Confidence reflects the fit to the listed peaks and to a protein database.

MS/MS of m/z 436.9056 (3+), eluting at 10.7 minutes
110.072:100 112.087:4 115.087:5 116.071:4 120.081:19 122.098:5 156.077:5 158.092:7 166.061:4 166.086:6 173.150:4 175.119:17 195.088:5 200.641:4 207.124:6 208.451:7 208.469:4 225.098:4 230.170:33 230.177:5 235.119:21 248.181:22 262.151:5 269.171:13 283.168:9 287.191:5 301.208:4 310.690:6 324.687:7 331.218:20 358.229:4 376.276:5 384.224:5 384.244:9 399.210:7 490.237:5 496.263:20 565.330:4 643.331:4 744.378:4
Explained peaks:
- imm H, 110.07
- intact tag, 230.17
- PH internal, 235.12
- b1, 331.22
- y4, 496.26
- imm F, 120.08
- y1, 175.12
- b3++, 283.17
- y1-NH3, 158.09
- y3, 399.21
- b4-H2O++, 324.69
- PH-CO internal, 207.12
- y2, 262.15
- y5, 643.33
- HS internal, 225.10
- imm R-NH3, 112.09
- b3, 565.33
- y6, 744.38
Top candidate: [TMT6plex]-TPHTFPHSR, probability 0.99
Modified residues: a TMT 6/10/11-plex tag on the N-terminus
Precursor mass error: +0.9 ppm
Matched intensity: 68%
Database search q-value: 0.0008
Taxon: Homo sapiens
Measured neutral mass: 1307.695 Da
Order taken from the database: P2-H3

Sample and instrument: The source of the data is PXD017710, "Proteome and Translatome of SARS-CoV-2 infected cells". The origin of the sample is Homo sapiens. Sample details: run type: fraction series; material: cells; fraction: 8. Enzymatic digestion was performed using trypsin. Fragmentation: HCD; instrument: Q Exactive HF.